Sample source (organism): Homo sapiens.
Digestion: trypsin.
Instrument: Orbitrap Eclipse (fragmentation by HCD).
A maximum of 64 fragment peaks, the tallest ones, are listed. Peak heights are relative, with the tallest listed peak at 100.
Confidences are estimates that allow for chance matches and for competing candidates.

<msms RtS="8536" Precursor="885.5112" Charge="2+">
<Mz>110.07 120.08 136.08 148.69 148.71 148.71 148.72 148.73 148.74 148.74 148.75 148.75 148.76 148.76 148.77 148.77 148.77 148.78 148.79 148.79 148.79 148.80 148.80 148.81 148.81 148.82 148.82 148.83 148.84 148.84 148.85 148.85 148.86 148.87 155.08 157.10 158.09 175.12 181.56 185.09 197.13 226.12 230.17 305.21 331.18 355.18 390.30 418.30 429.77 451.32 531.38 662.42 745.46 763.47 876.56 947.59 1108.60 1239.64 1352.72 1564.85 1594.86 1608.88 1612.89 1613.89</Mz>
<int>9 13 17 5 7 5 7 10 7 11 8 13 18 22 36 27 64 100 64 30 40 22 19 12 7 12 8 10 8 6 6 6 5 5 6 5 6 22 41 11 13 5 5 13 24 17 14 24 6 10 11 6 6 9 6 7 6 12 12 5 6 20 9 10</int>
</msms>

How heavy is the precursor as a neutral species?
M = (m/z − 1.00728) × 2 = 1769.008 Da.

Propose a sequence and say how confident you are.
(tmtpro)-LIMTLAFTTLGER
Match confidence: 0.99
Close rivals: none

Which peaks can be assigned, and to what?
120.08: imm(F); 158.09: y1-NH3; 175.12: y1; 305.21: whole tag; 390.30: a1; 418.30: b1; 531.38: b2; 662.42: b3; 745.46: b4-H2O; 763.47: b4; 876.56: b5; 947.59: b6; 1108.60: y10; 1239.64: y11; 1352.72: y12

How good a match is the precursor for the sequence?
The calculated m/z equals 885.5114; accordingly, the error equals -0.2 ppm.

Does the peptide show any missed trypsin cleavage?
Missed cleavages: none.